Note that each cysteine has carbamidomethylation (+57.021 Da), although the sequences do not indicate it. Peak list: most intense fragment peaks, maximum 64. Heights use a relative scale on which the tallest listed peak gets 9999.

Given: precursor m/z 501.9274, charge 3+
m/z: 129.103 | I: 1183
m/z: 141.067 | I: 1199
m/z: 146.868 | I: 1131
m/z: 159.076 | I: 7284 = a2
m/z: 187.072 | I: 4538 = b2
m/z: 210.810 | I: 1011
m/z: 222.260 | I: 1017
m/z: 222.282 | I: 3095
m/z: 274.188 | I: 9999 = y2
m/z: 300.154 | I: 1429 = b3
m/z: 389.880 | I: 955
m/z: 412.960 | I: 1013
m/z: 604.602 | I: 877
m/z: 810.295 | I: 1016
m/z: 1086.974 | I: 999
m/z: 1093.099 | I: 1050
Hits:
* DALISAADKETDVR - uncertain, 60%
* other - uncertain, 40%

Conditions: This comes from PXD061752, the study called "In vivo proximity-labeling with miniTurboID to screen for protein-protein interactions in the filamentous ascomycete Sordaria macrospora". Species: Sordaria macrospora. Digestion was done with trypsin. What were the spectra measured on? Q Exactive HF. The software merged each recognised isotope cluster into one peak at charge 1.